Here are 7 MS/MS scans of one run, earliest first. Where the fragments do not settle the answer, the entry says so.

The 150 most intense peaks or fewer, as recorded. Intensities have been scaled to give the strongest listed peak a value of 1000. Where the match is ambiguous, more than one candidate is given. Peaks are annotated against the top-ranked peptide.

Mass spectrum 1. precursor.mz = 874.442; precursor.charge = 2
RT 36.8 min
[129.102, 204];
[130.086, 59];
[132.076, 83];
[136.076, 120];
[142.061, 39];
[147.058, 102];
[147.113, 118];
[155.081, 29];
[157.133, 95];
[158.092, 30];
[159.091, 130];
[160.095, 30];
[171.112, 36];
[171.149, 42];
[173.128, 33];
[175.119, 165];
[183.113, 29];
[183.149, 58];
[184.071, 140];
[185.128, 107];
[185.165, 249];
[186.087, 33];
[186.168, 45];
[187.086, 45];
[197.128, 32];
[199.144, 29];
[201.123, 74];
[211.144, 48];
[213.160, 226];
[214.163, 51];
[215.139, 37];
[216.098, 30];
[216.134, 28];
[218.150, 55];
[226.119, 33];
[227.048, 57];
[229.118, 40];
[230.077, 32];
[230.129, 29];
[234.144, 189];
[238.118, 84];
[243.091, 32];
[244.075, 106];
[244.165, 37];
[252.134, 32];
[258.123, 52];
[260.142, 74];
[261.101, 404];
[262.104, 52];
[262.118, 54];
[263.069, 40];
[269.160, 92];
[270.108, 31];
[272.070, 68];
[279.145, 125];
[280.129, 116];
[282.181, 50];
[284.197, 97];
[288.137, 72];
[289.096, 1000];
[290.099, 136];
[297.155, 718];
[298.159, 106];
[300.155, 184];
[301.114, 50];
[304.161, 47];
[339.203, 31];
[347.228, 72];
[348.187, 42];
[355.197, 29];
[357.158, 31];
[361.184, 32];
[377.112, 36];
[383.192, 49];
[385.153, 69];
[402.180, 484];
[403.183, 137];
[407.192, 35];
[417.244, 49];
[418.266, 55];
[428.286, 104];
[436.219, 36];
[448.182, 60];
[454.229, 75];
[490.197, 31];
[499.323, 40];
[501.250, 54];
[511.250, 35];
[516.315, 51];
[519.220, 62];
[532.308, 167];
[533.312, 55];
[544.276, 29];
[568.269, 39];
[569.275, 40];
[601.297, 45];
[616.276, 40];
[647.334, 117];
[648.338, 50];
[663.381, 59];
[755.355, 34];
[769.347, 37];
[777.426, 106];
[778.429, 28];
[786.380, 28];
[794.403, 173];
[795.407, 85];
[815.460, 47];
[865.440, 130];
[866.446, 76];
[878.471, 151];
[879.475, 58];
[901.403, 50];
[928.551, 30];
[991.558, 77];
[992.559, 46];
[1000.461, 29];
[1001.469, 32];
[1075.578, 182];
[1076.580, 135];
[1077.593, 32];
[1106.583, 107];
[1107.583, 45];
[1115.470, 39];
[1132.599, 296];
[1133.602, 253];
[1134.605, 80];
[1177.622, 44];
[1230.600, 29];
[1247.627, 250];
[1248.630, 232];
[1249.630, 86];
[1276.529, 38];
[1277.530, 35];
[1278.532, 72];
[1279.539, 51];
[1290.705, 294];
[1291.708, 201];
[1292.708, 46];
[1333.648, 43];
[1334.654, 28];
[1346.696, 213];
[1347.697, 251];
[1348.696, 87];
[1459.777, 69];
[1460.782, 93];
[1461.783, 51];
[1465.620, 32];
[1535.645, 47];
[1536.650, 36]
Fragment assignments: 129.102: y1-H2O, 130.086: y1-NH3, 147.113: y1, 216.134: y2-H2O, 234.144: y2, 261.101: a2, 262.104: a2 isotope, 270.108: int DGP, 272.070: b2-NH3, 282.181: int PLA, 289.096: b2, 290.099: b2 isotope, 301.114: int DNA, 339.203: int GPLA, 347.228: y3, 383.192: int DGPL, 385.153: b3-NH3, 402.180: b3, 403.183: b3 isotope, 418.266: y4, 448.182: int AFDN, 501.250: b4, 532.308: y5, 533.312: y5 isotope, 544.276: int PLAFD, 616.276: b5, 647.334: y6, 648.338: y6 isotope, 794.403: y7, 795.407: y7 isotope, 865.440: y8, 866.446: y8 isotope, 1075.578: y10, 1076.580: y10 isotope, 1077.593: y10 2nd isotope, 1132.599: y11, 1133.602: y11 isotope, 1134.605: y11 2nd isotope, 1230.600: y12-NH3, 1247.627: y12, 1248.630: y12 isotope, 1249.630: y12 2nd isotope, 1346.696: y13, 1347.697: y13 isotope, 1348.696: y13 2nd isotope, 1459.777: y14, 1460.782: y14 isotope, 1461.783: y14 2nd isotope
Hits: {"NC(pam)IVDGPLAFDNAISK": 0.70}
Measured neutral mass: 1746.869 Da

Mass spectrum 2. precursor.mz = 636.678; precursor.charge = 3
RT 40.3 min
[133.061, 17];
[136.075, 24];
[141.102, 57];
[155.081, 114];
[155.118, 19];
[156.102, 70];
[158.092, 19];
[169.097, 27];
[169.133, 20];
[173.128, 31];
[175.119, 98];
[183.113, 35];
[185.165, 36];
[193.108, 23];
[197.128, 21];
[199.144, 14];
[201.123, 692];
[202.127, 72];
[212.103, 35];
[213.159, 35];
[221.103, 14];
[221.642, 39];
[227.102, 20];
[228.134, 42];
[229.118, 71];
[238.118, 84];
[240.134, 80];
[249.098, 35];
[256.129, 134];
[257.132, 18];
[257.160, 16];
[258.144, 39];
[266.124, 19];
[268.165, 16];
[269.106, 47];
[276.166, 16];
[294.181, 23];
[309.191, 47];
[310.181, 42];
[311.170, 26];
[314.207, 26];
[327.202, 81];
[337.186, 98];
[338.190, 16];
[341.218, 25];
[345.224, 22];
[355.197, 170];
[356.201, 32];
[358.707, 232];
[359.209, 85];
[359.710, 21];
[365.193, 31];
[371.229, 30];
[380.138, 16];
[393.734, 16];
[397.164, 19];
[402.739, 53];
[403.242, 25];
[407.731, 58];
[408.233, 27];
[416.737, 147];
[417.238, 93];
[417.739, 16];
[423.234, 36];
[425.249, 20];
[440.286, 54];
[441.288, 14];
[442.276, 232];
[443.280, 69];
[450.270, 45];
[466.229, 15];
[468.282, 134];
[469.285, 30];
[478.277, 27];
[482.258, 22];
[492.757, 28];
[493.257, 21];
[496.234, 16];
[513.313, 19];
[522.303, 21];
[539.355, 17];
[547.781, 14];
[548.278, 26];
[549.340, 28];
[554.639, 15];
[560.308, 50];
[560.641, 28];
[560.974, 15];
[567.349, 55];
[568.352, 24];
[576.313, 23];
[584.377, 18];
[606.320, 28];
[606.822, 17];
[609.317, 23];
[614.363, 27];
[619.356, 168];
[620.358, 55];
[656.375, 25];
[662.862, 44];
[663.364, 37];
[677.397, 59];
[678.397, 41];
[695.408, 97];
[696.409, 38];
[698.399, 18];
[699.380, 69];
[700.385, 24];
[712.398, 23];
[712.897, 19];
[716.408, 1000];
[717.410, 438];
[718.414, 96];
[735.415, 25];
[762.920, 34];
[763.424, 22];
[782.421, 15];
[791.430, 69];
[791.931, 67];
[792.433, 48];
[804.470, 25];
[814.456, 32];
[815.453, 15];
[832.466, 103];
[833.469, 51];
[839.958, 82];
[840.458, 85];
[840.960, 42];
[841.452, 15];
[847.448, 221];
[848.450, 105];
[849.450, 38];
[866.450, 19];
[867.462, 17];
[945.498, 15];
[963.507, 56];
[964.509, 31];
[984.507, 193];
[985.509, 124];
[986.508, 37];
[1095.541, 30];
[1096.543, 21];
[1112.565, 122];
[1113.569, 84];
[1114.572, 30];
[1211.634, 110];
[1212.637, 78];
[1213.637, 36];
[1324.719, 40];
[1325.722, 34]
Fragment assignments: 155.081: int PG, 158.092: y1-NH3, 169.133: int PV-CO, 175.119: y1, 185.165: int VI-CO, 197.128: int PV, 201.123: a2, 202.127: a2 isotope, 213.159: int VI, 228.134: int VQ, 229.118: b2, 238.118: int PGT-H2O, 240.134: int GTV-H2O, 256.129: int PGT, 257.132: int PGT isotope, 258.144: int GTV, 266.124: int QH, 268.165: int IPG, 269.106: int HM, 276.166: y2, 294.181: int PPV, 310.181: y5 2+, 314.207: int TVI, 341.218: int IVQ, 355.197: int PGTV, 356.201: int PGTV isotope, 358.707: y6 2+, 359.209: y6 2+ isotope, 359.710: y6 2+ 2nd isotope, 365.193: int VQH, 371.229: int GTVI, 397.164: int QHM, 423.234: y3, 440.286: int VIVQ, 441.288: int VIVQ isotope, 466.229: b5-H2O, 468.282: int PGTVI, 469.285: int PGTVI isotope, 478.277: int IVQH, 492.757: y8 2+, 493.257: y8 2+ isotope, 496.234: int VQHM, 522.303: y4, 547.781: y9-H2O 2+, 548.278: y9-NH3 2+, 560.308: y15 3+, 560.641: y15 3+ isotope, 560.974: y15 3+ 2nd isotope, 567.349: int PGTVIV, 568.352: int PGTVIV isotope, 606.320: y10 2+, 606.822: y10 2+ isotope, 619.356: y5, 620.358: y5 isotope, 662.862: y11 2+, 663.364: y11 2+ isotope, 698.399: y6-H2O, 699.380: y6-NH3, 700.385: y6-NH3 isotope, 712.398: y12 2+, 712.897: y12 2+ isotope, 716.408: y6, 717.410: y6 isotope, 718.414: y6 2nd isotope, 762.920: y13 2+, 763.424: y13 2+ isotope, 782.421: y14-H2O 2+, 791.430: y14 2+, 791.931: y14 2+ isotope, 792.433: y14 2+ 2nd isotope, 839.958: y15 2+, 840.458: y15 2+ isotope, 840.960: y15 2+ 2nd isotope, 847.448: y7, 848.450: y7 isotope, 849.450: y7 2nd isotope, 984.507: y8, 985.509: y8 isotope, 986.508: y8 2nd isotope, 1095.541: y9-NH3, 1096.543: y9-NH3 isotope, 1112.565: y9, 1113.569: y9 isotope, 1114.572: y9 2nd isotope, 1211.634: y10, 1212.637: y10 isotope, 1213.637: y10 2nd isotope, 1324.719: y11, 1325.722: y11 isotope
Hits: {"DIPGTVIVQHMPPVFTR at M+1": 0.99}
Monoisotopic mass: 1906.0135 Da | Measured neutral mass: 1907.012 Da (M+1 peak) | Order not fixed by the main ion series: D1-I2

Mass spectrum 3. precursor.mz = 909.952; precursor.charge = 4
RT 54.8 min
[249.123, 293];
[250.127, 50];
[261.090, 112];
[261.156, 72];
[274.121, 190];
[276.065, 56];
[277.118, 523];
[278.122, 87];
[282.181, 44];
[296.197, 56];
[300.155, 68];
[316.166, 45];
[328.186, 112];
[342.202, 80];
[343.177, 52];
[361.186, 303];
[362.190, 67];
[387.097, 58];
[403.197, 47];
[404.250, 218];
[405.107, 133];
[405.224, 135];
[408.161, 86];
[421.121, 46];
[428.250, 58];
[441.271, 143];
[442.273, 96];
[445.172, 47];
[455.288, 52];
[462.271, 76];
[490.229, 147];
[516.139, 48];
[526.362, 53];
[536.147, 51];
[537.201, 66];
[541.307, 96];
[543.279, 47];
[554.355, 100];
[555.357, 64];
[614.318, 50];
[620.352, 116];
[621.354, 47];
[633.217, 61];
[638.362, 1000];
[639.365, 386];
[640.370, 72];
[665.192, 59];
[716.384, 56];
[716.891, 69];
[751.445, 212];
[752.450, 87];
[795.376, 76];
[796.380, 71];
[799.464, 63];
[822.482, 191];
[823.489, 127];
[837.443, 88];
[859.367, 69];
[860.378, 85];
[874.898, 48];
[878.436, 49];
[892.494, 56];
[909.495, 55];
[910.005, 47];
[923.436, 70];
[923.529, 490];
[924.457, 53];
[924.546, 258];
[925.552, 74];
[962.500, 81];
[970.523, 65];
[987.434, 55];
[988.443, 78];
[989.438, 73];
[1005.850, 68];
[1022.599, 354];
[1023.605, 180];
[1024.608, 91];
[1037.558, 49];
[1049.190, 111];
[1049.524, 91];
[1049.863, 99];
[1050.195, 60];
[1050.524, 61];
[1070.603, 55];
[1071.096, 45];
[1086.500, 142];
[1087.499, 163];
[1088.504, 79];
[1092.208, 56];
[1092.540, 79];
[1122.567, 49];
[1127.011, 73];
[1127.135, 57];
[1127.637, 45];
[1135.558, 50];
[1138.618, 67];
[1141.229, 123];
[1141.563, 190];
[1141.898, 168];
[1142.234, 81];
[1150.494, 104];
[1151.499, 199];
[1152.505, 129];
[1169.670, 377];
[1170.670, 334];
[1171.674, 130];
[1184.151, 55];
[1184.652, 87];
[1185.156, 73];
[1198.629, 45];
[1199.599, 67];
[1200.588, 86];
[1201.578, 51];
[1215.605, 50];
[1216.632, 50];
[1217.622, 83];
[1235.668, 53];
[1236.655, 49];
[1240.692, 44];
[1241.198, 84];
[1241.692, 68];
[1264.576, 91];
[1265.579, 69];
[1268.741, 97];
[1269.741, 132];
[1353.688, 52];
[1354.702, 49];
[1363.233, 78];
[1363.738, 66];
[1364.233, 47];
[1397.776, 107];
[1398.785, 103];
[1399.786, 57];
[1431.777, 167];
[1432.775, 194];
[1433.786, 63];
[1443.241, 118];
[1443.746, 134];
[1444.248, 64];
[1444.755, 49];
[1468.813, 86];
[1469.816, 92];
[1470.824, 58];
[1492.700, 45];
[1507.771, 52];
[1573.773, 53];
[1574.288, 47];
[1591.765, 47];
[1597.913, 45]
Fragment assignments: 282.181: int ALP, 300.155: int IAD, 342.202: int LDI, 343.177: b3-H2O, 361.186: b3, 362.190: b3 isotope, 387.097: int EC(cam)D-H2O, 404.250: y4, 405.107: int EC(cam)D, 405.224: int LPHG, 408.161: int FEM, 421.121: int MEC(cam), 428.250: int DKIA, 462.271: y9 2+, 490.229: b4, 536.147: int MEC(cam)D, 537.201: int FEME, 541.307: y5, 620.352: y6-H2O, 621.354: y6-H2O isotope, 638.362: y6, 639.365: y6 isotope, 640.370: y6 2nd isotope, 751.445: y7, 752.450: y7 isotope, 822.482: y8, 823.489: y8 isotope, 923.529: y9, 1022.599: y10, 1023.605: y10 isotope, 1024.608: y10 2nd isotope, 1169.670: y11, 1170.670: y11 isotope, 1171.674: y11 2nd isotope, 1184.151: y22 2+, 1184.652: y22 2+ isotope, 1185.156: y22 2+ 2nd isotope, 1240.692: y23 2+, 1241.198: y23 2+ isotope, 1241.692: y23 2+ 2nd isotope, 1268.741: y12, 1269.741: y12 isotope, 1397.776: y13, 1398.785: y13 isotope, 1399.786: y13 2nd isotope, 1468.813: y14, 1469.816: y14 isotope, 1470.824: y14 2nd isotope
Hits: {"NVFEMEC(cam)DELDIDKIADKAEVFVTALPHGISK at M+3": 0.90}
Monoisotopic mass: 3632.7742 Da | Measured neutral mass: 3635.779 Da (M+3 peak) | Order not fixed by the main ion series: N1-F3, M5-E9, D11-K18, G29-K32

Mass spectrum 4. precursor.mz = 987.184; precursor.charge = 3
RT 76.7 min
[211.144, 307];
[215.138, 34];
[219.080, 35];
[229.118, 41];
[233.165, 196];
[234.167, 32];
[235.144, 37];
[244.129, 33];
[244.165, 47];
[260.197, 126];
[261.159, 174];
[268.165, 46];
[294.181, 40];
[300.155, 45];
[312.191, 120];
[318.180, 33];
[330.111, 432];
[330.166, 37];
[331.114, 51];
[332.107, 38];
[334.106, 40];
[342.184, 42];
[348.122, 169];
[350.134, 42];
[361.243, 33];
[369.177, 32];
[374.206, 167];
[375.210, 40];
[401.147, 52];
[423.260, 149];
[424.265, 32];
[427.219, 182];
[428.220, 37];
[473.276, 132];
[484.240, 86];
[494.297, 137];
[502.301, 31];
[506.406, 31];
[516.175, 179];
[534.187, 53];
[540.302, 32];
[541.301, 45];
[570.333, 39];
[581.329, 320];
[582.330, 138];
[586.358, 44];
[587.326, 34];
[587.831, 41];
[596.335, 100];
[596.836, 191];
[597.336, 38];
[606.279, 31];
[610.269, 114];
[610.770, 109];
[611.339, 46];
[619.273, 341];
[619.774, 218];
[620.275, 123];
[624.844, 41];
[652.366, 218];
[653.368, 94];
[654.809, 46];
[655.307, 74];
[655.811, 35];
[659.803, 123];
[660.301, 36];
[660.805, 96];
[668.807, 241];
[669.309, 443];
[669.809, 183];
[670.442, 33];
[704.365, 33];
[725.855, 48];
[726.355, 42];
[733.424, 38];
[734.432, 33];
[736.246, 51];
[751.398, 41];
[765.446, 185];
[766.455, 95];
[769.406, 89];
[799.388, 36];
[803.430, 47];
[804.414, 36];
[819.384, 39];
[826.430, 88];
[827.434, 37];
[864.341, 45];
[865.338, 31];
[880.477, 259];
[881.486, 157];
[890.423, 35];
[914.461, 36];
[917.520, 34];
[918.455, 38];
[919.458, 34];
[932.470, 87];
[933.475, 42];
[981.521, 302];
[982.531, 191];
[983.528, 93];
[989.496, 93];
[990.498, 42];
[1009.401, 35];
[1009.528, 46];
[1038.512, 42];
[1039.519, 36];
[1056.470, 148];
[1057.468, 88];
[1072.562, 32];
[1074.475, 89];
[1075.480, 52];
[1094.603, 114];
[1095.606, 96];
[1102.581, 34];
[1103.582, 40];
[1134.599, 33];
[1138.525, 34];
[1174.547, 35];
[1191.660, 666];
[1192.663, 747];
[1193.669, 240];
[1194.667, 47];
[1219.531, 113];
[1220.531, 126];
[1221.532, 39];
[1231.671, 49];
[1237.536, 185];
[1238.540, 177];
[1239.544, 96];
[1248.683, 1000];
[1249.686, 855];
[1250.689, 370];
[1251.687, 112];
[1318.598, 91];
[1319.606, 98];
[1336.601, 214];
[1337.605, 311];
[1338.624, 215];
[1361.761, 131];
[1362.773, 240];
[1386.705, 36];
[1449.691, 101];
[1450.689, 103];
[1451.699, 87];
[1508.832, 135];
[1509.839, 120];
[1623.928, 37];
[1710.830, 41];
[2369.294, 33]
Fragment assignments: 211.144: int PL, 215.138: int LT, 219.080: int MS, 229.118: int DL, 233.165: int IF-CO, 234.167: int IF-CO isotope, 244.129: int DK, 260.197: y2, 261.159: int IF, 268.165: int LGP, 294.181: int PLT-H2O, 300.155: int DLA, 312.191: int PLT, 318.180: int FLG, 330.166: int LTD, 334.106: int MSD, 374.206: int PLY, 375.210: int PLY isotope, 401.147: b4-H2O, 423.260: y3, 424.265: y3 isotope, 427.219: int PLTD, 428.220: int PLTD isotope, 473.276: int PLYV, 494.297: y4, 502.301: int KPLY, 516.175: b5-H2O, 534.187: b5, 540.302: int PLTDL, 541.301: int PLTDL isotope, 581.329: y5, 582.330: y5 isotope, 586.358: int PLYVI, 587.326: y11-H2O 2+, 587.831: y11-H2O 2+ isotope, 596.335: y11 2+, 596.836: y11 2+ isotope, 597.336: y11 2+ 2nd isotope, 610.269: b11-H2O 2+, 610.770: b11-H2O 2+ isotope, 611.339: int PLTDLA, 619.273: b11 2+, 619.774: b11 2+ isotope, 620.275: b11 2+ 2nd isotope, 624.844: y12 2+, 652.366: y6, 653.368: y6 isotope, 659.803: b12-H2O 2+, 660.301: b12-H2O 2+ isotope, 660.805: b12-H2O 2+ 2nd isotope, 668.807: b12 2+, 669.309: b12 2+ isotope, 669.809: b12 2+ 2nd isotope, 733.424: int PLYVIF, 734.432: int PLYVIF isotope, 736.246: b7, 765.446: y7, 766.455: y7 isotope, 864.341: b8, 865.338: b8 isotope, 880.477: y8, 881.486: y8 isotope, 932.470: b17 2+, 981.521: y9, 982.531: y9 isotope, 983.528: y9 2nd isotope, 1056.470: b10-H2O, 1057.468: b10-H2O isotope, 1074.475: b10, 1075.480: b10 isotope, 1094.603: y10, 1095.606: y10 isotope, 1191.660: y11, 1192.663: y11 isotope, 1193.669: y11 2nd isotope, 1194.667: y11 3rd isotope, 1219.531: b11-H2O, 1220.531: b11-H2O isotope, 1221.532: b11-H2O 2nd isotope, 1237.536: b11, 1238.540: b11 isotope, 1239.544: b11 2nd isotope, 1248.683: y12, 1249.686: y12 isotope, 1250.689: y12 2nd isotope, 1251.687: y12 3rd isotope, 1318.598: b12-H2O, 1319.606: b12-H2O isotope, 1336.601: b12, 1337.605: b12 isotope, 1361.761: y13, 1362.773: y13 isotope, 1449.691: b13, 1450.689: b13 isotope, 1451.699: b13 2nd isotope, 1508.832: y14, 1509.839: y14 isotope
Hits: {"EAMSDSDKPLYVIFLGPLTDLASAYLK at M+2": 0.99}
Monoisotopic mass: 2956.5144 Da | Measured neutral mass: 2958.530 Da (M+2 peak) | Order not fixed by the main ion series: E1-D5, S6-D7, P9-L10, L26-K27

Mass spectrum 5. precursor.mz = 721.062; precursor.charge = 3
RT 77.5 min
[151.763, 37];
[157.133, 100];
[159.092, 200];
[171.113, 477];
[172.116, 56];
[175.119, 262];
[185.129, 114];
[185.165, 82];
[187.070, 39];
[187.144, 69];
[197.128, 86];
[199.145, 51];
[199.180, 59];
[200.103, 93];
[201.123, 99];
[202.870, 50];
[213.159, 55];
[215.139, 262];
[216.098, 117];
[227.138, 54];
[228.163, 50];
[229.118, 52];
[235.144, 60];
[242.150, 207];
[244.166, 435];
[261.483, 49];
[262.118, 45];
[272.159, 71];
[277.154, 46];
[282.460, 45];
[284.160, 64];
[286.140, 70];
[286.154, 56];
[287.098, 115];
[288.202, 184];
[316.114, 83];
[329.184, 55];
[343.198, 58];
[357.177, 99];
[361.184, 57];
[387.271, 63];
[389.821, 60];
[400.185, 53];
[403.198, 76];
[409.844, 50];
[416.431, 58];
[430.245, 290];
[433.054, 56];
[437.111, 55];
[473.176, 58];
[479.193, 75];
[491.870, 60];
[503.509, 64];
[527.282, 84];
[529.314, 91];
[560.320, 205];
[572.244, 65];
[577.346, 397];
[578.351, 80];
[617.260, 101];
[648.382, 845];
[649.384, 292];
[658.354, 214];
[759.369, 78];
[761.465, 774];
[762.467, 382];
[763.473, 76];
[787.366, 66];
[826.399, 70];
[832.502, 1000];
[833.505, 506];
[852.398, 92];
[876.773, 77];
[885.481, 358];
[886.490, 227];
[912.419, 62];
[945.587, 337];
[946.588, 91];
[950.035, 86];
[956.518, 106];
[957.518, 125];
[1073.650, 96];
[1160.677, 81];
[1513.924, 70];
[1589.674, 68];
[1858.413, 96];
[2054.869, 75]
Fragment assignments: 157.133: int LA-CO, 159.092: W immonium, 171.113: b2, 172.116: b2 isotope, 175.119: y1, 185.129: int LA, 185.165: int VL-CO, 187.070: int AD, 187.144: int IT-CO, 197.128: int IT-H2O, 201.123: int LS, 213.159: int VL, 215.139: int IT, 216.098: int SQ, 242.150: b3, 262.118: int AW(kyn), 272.159: int GIT, 286.140: int VAD, 288.202: y2, 316.114: int ADE, 329.184: a4, 357.177: b4, 361.184: int AW(kyn)V, 387.271: y3, 403.198: int MGIT, 560.320: y4-NH3, 577.346: y4, 578.351: y4 isotope, 617.260: b6, 648.382: y5, 649.384: y5 isotope, 759.369: a8, 761.465: y6, 762.467: y6 isotope, 763.473: y6 2nd isotope, 787.366: b8, 832.502: y7, 833.505: y7 isotope, 945.587: y8, 946.588: y8 isotope, 1073.650: y9, 1160.677: y10
Hits: {"AVADEMGITLSQLAIAW(kyn)VLR": 0.90}
Monoisotopic mass: 2160.1613 Da | Measured neutral mass: 2160.164 Da | Order not fixed by the main ion series: A1-V2, E5-M6, G7-I8, T9-L10

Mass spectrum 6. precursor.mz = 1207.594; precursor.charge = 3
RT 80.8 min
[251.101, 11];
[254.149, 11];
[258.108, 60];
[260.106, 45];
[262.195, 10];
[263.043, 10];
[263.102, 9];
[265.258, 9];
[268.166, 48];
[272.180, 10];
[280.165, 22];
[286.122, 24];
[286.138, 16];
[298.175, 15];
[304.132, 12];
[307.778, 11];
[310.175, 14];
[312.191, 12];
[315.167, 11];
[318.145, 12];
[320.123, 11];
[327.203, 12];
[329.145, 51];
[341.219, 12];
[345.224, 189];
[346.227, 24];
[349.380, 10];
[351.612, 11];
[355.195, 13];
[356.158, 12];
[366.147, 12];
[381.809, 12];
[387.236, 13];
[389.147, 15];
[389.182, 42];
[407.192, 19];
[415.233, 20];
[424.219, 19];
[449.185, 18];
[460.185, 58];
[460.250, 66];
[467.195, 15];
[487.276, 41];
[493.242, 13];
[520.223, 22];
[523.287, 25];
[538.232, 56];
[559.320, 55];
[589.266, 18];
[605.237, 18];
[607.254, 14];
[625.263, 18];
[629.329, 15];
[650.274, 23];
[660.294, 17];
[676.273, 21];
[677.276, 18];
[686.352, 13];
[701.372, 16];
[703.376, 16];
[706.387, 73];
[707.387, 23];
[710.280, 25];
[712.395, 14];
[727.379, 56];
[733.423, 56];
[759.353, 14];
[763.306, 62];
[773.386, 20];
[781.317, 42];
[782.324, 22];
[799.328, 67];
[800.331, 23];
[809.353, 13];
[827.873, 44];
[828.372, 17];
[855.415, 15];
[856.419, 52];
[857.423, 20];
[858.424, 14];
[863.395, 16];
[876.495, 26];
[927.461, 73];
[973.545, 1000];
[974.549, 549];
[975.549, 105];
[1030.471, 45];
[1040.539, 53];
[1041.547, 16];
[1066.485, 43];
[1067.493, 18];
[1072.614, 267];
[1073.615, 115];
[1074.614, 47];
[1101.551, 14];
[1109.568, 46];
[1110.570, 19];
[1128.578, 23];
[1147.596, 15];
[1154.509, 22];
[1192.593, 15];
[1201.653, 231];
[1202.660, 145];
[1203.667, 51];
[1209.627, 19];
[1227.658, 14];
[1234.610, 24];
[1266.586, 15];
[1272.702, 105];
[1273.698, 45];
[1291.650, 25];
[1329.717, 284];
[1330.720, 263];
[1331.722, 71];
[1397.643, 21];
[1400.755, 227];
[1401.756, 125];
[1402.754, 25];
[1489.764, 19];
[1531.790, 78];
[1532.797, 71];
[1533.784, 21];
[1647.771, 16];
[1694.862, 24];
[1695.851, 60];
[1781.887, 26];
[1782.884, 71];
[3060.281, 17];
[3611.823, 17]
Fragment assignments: 251.101: int SY, 254.149: int VPG, 258.108: int QE, 260.106: int MQ, 268.166: int PGI, 280.165: y5 2+, 286.122: int AMT-H2O, 286.138: int VDA, 304.132: int AMT, 329.145: int QEA, 345.224: y3, 346.227: y3 isotope, 355.195: int SPGI, 366.147: b3, 389.147: int MQE, 415.233: int PGLF, 449.185: b4-H2O, 460.185: int MQEA, 460.250: y4, 467.195: b4, 487.276: y9 2+, 520.223: b5-H2O, 538.232: b5, 559.320: y5, 607.254: b6-H2O, 625.263: b6, 629.329: int PGLFVD, 706.387: y6, 707.387: y6 isotope, 781.317: b8-H2O, 782.324: b8-H2O isotope, 799.328: b8, 800.331: b8 isotope, 876.495: y8, 973.545: y9, 974.549: y9 isotope, 975.549: y9 2nd isotope, 1066.485: b11, 1067.493: b11 isotope, 1072.614: y10, 1073.615: y10 isotope, 1074.614: y10 2nd isotope, 1201.653: y11, 1202.660: y11 isotope, 1203.667: y11 2nd isotope, 1272.702: y12, 1273.698: y12 isotope, 1329.717: y13, 1330.720: y13 isotope, 1331.722: y13 2nd isotope, 1397.643: b14, 1400.755: y14, 1401.756: y14 isotope, 1402.754: y14 2nd isotope, 1531.790: y15, 1532.797: y15 isotope, 1694.862: y16, 1781.887: y17, 1782.884: y17 isotope
Hits: {"YAMTASSSPGISLMQEALSYMAGAEVPGLFVDAVR at M+1": 0.99}
Monoisotopic mass: 3618.7408 Da | Measured neutral mass: 3619.760 Da (M+1 peak) | Order not fixed by the main ion series: Y1-M3, P9-I11, S12-M14, Q15-L18, G28-L29, A33-R35

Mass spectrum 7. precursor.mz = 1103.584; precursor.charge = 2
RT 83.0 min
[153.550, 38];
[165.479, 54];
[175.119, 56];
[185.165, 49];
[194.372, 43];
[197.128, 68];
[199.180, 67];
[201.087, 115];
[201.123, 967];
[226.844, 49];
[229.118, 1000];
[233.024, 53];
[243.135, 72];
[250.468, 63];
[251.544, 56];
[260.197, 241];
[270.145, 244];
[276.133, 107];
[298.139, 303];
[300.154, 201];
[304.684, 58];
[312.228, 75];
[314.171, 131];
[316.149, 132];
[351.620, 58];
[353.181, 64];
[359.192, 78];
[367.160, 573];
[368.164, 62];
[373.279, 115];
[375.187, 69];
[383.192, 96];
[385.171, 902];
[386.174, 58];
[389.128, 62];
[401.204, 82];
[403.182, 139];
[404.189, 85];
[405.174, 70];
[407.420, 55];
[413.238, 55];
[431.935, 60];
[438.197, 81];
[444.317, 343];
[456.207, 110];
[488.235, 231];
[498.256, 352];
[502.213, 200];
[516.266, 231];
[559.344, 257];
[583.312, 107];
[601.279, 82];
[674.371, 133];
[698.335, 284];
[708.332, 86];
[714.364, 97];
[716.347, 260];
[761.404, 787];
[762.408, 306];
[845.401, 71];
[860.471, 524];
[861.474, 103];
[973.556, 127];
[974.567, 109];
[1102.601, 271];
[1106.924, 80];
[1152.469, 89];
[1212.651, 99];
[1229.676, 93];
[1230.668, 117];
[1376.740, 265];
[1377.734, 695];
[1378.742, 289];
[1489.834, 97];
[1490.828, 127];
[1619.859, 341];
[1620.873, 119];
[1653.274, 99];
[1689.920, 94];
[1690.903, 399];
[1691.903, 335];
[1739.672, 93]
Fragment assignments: 201.087: int AE, 201.123: a2, 229.118: b2, 243.135: int EI, 260.197: y2, 298.139: b3-H2O, 300.154: int DAL, 314.171: int IAE, 316.149: b3, 359.192: int SSIA, 373.279: y3, 375.187: a4, 385.171: b4-H2O, 386.174: b4-H2O isotope, 389.128: int SDDA, 401.204: int SIAE, 403.182: b4, 405.174: int FQ(deam)Q, 413.238: int DALI, 444.317: y4, 498.256: b5-H2O, 516.266: b5, 559.344: y5, 674.371: y6, 698.335: b7-H2O, 716.347: b7, 761.404: y7, 762.408: y7 isotope, 860.471: y8, 861.474: y8 isotope, 973.556: y9, 974.567: y9 isotope, 1212.651: y11-H2O, 1377.734: y12, 1378.742: y12 isotope, 1619.859: y14, 1620.873: y14 isotope, 1690.903: y15, 1691.903: y15 isotope
Hits: {"DISSIAEIFQ(deam)QIVSDDALIK": 0.55, "DISSIAEIFQQ(deam)IVSDDALIK": 0.30, "DISSIAEIFQQIVSDDALIK at M+1": 0.15}
Measured neutral mass: 2205.153 Da

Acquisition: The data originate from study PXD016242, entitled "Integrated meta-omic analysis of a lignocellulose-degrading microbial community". Experimental condition: organism: SEM1b microbial consortium (Ruminiclostridium thermocellum, Coprothermobacter proteolyticus, Methanothermobacter thermautotrophicus and others); material: cells from culture; medium: spruce cellulose medium; time: 13 h. Proteins were proteolysed with trypsin. The instrument was Q Exactive, and the fragmentation method was HCD.